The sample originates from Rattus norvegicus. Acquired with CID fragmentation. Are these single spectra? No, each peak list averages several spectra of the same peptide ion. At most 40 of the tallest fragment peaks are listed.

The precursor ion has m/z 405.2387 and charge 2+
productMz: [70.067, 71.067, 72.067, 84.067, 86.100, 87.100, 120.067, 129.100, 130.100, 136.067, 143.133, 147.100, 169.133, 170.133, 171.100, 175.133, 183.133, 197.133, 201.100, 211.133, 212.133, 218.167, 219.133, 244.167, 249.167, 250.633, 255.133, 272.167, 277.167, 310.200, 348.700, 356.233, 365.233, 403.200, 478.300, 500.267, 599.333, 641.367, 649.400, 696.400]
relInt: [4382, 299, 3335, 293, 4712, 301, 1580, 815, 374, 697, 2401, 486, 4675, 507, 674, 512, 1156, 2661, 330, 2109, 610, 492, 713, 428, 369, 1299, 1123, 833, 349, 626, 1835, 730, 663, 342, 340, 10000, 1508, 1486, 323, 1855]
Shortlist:
1) IPVPMPR, near certain, 99%
Elemental formula: C37H64N10O8S
Monoisotopic mass: 808.4629 Da
Explained intensity: 38%
Bonds covered: 5 of 6
Protein match: Cytochrome P450 4A2 (Cyp4a2, P20816)
Position in protein: 481-487
Order taken from the database: P6-R7
Explained peaks: 70.067 (P immonium) | 250.633 (y4(2+)) | 272.167 (y2) | 348.700 (y6(2+)) | 403.200 (y3) | 500.267 (y4) | 599.333 (y5) | 696.400 (y6)